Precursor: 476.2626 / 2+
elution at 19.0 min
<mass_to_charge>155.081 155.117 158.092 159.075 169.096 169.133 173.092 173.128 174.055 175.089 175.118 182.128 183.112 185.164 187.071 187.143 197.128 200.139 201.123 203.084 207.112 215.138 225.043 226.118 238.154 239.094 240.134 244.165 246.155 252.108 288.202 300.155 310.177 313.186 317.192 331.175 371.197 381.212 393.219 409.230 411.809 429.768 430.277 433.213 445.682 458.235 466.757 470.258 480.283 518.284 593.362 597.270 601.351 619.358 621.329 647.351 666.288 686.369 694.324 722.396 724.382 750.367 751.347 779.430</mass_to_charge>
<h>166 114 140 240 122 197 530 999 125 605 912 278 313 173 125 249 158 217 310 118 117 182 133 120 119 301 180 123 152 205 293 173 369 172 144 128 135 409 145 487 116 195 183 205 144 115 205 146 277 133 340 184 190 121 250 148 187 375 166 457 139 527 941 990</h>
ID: ATGELVAYK
ID confidence: 99%
Modifications: none | Chemical formula: C43H70N10O14 | Share of listed intensity explained: 22% | Bond coverage: 6 of 8 | Residues whose order the peaks leave open: A1-T2, Y8-K9
Fragment annotation: b2-18 = 155.08, b2 = 173.09, int(GEL) = 300.16, y2 = 310.18, y3 = 381.21, y4 = 480.28, y5 = 593.36, y6 = 722.40, y7 = 779.43

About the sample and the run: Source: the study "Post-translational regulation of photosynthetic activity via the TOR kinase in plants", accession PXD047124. Organism(s): Nicotiana benthamiana. Recorded for this sample: material: leaf; treatment: AZD-8055 (TOR inhibitor); dose: 10 µM. Peptides were generated by digestion with trypsin. Measured on Q Exactive (HCD).